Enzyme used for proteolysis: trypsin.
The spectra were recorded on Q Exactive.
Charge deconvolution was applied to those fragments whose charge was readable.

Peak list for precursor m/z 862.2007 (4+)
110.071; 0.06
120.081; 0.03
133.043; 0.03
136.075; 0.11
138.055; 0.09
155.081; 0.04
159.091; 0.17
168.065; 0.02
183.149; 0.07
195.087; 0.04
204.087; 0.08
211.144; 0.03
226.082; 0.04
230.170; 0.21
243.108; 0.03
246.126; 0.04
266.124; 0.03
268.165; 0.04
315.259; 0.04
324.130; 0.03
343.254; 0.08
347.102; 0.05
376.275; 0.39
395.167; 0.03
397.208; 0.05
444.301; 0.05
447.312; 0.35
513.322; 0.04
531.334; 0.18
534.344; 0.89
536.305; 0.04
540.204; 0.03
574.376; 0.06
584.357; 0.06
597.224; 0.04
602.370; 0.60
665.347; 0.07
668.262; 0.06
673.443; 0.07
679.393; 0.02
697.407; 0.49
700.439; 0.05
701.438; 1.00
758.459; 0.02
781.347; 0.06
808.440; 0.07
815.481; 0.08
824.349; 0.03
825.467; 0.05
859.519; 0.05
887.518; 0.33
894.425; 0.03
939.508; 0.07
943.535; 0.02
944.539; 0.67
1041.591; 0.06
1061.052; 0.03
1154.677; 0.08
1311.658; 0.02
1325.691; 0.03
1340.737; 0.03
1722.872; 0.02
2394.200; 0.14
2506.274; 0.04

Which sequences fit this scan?
[TMT6plex]-ITSAVWGPLGEC[Carbamidomethyl]IIAGHESGELNQYSAK[TMT6plex] (99%)

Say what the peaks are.
376.275 [y1] | 447.312 [y2] | 534.344 [y3] | 697.407 [y4] | 825.467 [y5] | 939.508 [y6] | 1325.691 [y10] | 343.254 [b1] | 444.301 [b2] | 531.334 [b3] | 602.370 [b4] | 701.438 [b5] | 887.518 [b6] | 944.539 [b7] | 1041.591 [b8] | 1154.677 [b9] | 1340.737 [b11] | 1061.052 [b18++] | 2394.200 [b21] | 679.393 [y4-H2O] | 808.440 [y5-NH3] | 513.322 [b3-H2O] | 584.357 [b4-H2O] | 315.259 [a1] | 574.376 [a4] | 673.443 [a5] | 859.519 [a6] | 155.081 [int. GP] | 183.149 [int. PL-CO] | 195.087 [int. GH] | 211.144 [int. PL] | 243.108 [int. NQ] | 266.124 [int. AGH] | 268.165 [int. GPL] | 324.130 [int. GHE] | 347.102 [int. GEC[Carbamidomethyl]] | 395.167 [int. AGHE] | 397.208 [int. PLGE] | 110.071 [H immonium] | 133.043 [C(cam) immonium] | 136.075 [Y immonium] | 159.091 [W immonium] | 230.170 [whole tag]